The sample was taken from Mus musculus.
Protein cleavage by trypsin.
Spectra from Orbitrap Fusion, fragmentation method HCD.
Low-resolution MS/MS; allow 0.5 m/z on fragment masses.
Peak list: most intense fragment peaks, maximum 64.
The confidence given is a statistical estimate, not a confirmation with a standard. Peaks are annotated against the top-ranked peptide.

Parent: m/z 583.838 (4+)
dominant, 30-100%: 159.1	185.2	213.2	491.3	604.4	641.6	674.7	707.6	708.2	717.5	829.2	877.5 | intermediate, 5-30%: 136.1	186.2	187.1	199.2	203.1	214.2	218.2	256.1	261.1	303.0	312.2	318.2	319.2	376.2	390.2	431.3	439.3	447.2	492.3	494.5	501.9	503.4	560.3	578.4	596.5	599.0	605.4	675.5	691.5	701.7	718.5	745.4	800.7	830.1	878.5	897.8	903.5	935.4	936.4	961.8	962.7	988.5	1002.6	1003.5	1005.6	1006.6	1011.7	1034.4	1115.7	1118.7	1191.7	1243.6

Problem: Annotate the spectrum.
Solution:
* 185.2 = a2
* 674.7 = y18^3
* 213.2 = b2
* 707.6 = y19^3
* 641.6 = y17^3
* 877.5 = y6
* 829.2 = y14^2
* 159.1 = imm(W)
* 560.3 = y4-H2O or y8^2
* 745.4 = y20^3
* 961.8 = y17^2
* 578.4 = y4
* 599.0 = b13-H2O^2 or y15^3
* 691.5 = y5
* 878.5 = y6 13C
* 897.8 = y15^2
* 1005.6 = y7
* 800.7 = y13^2
* 1006.6 = y7 13C
* 503.4 = y7^2
* 431.3 = y3
* 501.9 = y12^3
* 439.3 = y6^2
* 988.5 = y7-NH3
* 1243.6 = y10-NH3
* 312.2 = b3
* 1118.7 = y8

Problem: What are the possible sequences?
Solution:
1) VLVVGAHGPLEAALQWLFQRK (0.99)

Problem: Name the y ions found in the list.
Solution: y3, y4, y5, y6, y7, y8, y12, y13, y14, y15, y17, y18, y19 and y20.

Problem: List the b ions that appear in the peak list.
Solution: b2 and b3.

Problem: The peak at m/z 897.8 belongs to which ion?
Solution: The ion observed at m/z 897.8 is y15^2. It represents the last 15 residues (HGPLEAALQWLFQRK), charge 2+.